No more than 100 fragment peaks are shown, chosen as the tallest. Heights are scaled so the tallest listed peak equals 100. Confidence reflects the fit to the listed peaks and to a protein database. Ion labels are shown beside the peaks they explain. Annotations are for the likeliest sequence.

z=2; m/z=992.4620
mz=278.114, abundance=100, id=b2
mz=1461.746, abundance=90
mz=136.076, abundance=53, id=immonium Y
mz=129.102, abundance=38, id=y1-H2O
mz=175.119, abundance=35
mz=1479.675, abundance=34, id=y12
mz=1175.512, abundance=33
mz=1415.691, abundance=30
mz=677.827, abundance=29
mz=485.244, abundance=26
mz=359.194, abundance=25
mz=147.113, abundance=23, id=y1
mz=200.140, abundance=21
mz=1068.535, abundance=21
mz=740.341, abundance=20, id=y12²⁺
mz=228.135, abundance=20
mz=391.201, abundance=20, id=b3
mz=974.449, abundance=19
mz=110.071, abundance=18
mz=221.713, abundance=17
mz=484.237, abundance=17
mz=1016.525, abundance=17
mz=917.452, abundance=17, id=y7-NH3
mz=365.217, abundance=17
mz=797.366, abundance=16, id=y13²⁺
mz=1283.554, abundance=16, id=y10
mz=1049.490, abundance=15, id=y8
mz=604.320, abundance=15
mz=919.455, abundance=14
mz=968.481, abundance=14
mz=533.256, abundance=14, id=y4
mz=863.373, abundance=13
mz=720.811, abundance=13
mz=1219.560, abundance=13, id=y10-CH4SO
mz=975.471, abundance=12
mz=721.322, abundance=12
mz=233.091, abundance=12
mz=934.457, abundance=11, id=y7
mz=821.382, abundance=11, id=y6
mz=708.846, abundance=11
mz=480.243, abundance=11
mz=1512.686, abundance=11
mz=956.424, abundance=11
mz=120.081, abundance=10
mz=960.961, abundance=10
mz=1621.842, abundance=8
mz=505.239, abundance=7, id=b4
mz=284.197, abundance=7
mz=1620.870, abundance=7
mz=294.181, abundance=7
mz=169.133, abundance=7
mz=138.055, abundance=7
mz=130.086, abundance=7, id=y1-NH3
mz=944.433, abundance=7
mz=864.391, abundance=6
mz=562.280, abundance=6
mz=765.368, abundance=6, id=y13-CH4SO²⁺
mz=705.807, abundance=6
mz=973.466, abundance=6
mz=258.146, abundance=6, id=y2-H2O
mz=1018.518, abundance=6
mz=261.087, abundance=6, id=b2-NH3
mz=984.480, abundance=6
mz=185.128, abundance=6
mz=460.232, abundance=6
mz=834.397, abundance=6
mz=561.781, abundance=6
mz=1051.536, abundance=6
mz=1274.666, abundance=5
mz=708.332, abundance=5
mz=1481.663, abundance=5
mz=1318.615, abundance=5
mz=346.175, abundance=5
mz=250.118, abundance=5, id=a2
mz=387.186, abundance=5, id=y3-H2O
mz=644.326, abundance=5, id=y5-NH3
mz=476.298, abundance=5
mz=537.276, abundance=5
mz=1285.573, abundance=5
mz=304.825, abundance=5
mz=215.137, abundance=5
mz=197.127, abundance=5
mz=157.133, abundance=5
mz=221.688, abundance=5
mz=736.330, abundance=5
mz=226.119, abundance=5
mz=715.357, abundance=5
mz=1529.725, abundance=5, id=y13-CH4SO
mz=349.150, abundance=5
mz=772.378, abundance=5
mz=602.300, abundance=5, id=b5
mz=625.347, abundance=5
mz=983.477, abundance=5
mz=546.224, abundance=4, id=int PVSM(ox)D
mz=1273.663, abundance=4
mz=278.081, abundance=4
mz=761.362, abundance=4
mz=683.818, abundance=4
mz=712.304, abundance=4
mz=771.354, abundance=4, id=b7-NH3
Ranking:
  YNINPVSM(ox)DIC(cam)KQEEK (prob. 0.99)
PTMs: oxidation on M8 and carbamidomethylation on C11; Chemical formula: C83H134N22O30S2; Calculated monoisotopic mass: 1982.9078 Da; Precursor mass error: +0.8 ppm; Matched intensity: 36%; Bond coverage: 10 of 15

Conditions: The specimen is from Homo sapiens. Sample details: material: liver tissue; method: LC-MS/MS, Q Exactive HF. Enzyme: trypsin. Fragmentation technique: HCD.